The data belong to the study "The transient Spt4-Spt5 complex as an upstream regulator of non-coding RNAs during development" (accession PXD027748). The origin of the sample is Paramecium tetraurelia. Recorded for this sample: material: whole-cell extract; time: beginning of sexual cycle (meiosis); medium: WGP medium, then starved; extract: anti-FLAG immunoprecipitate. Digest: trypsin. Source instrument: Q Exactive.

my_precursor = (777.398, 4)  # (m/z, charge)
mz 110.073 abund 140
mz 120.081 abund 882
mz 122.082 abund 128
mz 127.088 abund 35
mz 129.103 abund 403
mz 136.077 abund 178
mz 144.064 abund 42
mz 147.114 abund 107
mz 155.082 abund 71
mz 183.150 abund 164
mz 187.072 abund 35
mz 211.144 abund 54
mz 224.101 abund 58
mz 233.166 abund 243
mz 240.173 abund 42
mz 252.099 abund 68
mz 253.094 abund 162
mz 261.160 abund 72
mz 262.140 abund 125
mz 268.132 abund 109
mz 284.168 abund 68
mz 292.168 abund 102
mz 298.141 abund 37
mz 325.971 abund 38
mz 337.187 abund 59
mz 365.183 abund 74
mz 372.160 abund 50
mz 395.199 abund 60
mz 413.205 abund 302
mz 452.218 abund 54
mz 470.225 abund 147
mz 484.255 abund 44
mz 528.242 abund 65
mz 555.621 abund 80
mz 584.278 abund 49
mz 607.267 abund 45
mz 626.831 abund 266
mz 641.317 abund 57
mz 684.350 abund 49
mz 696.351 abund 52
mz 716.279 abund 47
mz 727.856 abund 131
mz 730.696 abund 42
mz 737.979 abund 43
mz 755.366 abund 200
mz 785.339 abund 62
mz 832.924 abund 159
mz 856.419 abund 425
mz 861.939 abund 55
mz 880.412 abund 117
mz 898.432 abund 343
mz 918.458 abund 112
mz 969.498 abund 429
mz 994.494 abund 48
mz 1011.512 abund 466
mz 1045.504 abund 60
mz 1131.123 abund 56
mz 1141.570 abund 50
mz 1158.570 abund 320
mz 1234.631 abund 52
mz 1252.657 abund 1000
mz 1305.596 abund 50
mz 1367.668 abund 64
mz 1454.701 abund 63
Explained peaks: 147.114 -> y1 +K, 284.168 -> y2 +H, 528.242 -> y4 +DE, 641.317 -> y5 +I, 755.366 -> y6 +N, 856.419 -> y7 +T, 969.498 -> y8 +L, 1252.657 -> y11 +PSV, 626.831 -> y11++, 1367.668 -> y12 +D, 684.350 -> y12++, 1454.701 -> y13 +S, 727.856 -> y13++, 832.924 -> y15++ +PL, 555.621 -> y15+++, 918.458 -> y17++ +NG, 292.168 -> b2 +YK, 785.339 -> b6, 898.432 -> b7 +L, 1011.512 -> b8 +I, 1158.570 -> b9 +F, 129.103 -> y1-H2O, 395.199 -> y3-H2O, 1234.631 -> y11-H2O, 880.412 -> b7-H2O, 994.494 -> b8-NH3, 1141.570 -> b9-NH3, 861.939 -> b15-NH3++, 155.082 -> GP internal, 183.150 -> PL-CO internal, 211.144 -> PL internal, 233.166 -> IF-CO internal, 261.160 -> IF internal, 413.205 -> PLSD internal, 110.073 -> Imm-H, 120.081 -> Imm-F, 136.077 -> Imm-Y
Proposed peptide: YKYQDSLIFINGPLSDPSVLTNIDEHK, probability 99%
Modified residues: none | Formula: C141H216N34O45 | Calculated monoisotopic mass: 3105.5659 Da | Matched intensity: 81% | Bonds covered: 17 of 26 | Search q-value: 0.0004 | Source protein: Thioredoxin domain-containing protein (GSPATT00016051001, A0DDU3) | Position in protein: 761-787 | Protein's organism: Paramecium tetraurelia